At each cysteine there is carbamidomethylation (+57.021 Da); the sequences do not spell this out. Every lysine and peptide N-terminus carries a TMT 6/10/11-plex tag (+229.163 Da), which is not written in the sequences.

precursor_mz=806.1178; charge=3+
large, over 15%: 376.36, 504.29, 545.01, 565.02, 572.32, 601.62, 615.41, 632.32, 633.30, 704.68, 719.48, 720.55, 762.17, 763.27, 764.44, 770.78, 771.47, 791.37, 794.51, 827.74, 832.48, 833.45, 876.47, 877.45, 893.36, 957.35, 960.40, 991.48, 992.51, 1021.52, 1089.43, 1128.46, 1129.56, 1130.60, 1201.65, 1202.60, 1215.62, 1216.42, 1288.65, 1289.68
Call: TLQFIQQLSHDLMQQK
Probability correct: 99%
Mods: only the fixed ones
Monoisotopic mass: 2415.3350 Da
Explained intensity: 72%
Backbone bonds with an ion: 13 of 15
Protein: Zinc finger ZZ-type and EF-hand domain-containing protein 1 (Zzef1, Q5SSH7)
Residues: 735-750
Measured neutral mass: 2415.332 Da
Order not shown by the fragments: T1-Q3
Explained peaks:
- y1, 376.36
- y2, 504.29
- y3, 632.32
- y4, 763.27
- y5, 876.47
- y6, 991.48
- y7, 1128.46
- y7^2+, 565.02
- y8, 1215.62
- b3, 572.32
- b4, 719.48
- b5, 832.48
- b6, 960.40
- b7^2+, 545.01
- b8, 1201.65
- b8^2+, 601.62
- b9, 1288.65
- b11^2+, 770.78
- b12^2+, 827.74
- b13^2+, 893.36
- b14^2+, 957.35
- b15^2+, 1021.52
- y3-NH3, 615.41
- y3 iso1, 633.30
- y4 iso1, 764.44
- b5 iso1, 833.45
- y5 iso1, 877.45
- y6 iso1, 992.51

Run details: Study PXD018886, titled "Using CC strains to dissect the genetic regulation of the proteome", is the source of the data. Biological source: Mus musculus. Sample conditions: material: liver; strain: Collaborative Cross inbred strains (mixed); mixed: 10 Collaborative Cross mice of both sexes plus pooled reference channel. Digestion was done with trypsin. Instrument: Orbitrap Fusion Lumos, CID. Fragments were measured at unit resolution, so match them within 0.5 m/z.